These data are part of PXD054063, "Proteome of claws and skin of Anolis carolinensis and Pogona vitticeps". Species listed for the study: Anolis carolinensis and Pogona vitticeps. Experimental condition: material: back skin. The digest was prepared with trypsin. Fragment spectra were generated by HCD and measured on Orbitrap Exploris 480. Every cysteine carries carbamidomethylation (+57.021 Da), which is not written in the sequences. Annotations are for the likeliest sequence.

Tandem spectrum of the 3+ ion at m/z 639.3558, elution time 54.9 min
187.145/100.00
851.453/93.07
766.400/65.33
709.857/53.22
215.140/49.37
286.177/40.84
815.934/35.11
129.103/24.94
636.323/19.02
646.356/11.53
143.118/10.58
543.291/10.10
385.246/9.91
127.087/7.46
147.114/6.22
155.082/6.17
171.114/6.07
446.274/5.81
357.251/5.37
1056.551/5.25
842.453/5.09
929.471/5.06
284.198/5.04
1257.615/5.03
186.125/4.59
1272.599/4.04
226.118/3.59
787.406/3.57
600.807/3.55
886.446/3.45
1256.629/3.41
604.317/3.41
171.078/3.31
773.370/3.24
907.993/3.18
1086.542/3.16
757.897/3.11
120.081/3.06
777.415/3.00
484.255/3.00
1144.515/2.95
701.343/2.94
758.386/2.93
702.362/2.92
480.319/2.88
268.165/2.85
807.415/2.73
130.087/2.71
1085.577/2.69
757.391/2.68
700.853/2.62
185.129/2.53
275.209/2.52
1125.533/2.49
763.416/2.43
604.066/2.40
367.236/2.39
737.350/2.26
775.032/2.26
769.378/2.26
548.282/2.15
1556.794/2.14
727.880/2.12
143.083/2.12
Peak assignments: 147.114 -> y1 +K; 275.209 -> y2 +K; 446.274 -> y5 +GGG; 646.356 -> y7 +AE; 929.471 -> y10 +PAD; 1085.577 -> y11 +R; 543.291 -> y11++; 600.807 -> y12++ +D; 636.323 -> y13++ +A; 709.857 -> y14++ +F; 766.400 -> y15++ +L; 815.934 -> y16++ +V; 851.453 -> y17++ +A; 907.993 -> y18++ +L; 215.140 -> b2 +TL; 286.177 -> b3 +A; 385.246 -> b4 +V; 129.103 -> y1-H2O; 130.087 -> y1-NH3; 700.853 -> y14-H2O++; 701.343 -> y14-NH3++; 757.391 -> y15-H2O++; 807.415 -> y16-NH3++; 842.453 -> y17-H2O++; 268.165 -> b3-H2O; 367.236 -> b4-H2O; 480.319 -> b5-H2O; 187.145 -> a2; 357.251 -> a4; 143.118 -> internal AV-CO; 171.114 -> internal AV; 185.129 -> internal LA; 186.125 -> internal GK; 284.198 -> internal LAV; 120.081 -> imm F; 757.897 -> y15-H2O++ iso1
Proposed peptides: {"TLAVLFADRPADAEGGGKK": 0.90}
Modifications: none
Calculated monoisotopic mass: 1915.0163 Da
Precursor mass error: +15.2 ppm
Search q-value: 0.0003
From protein: Myosin-4-like (LOC110075078, A0A6J0SZ37)
Precursor neutral mass: 1915.046 Da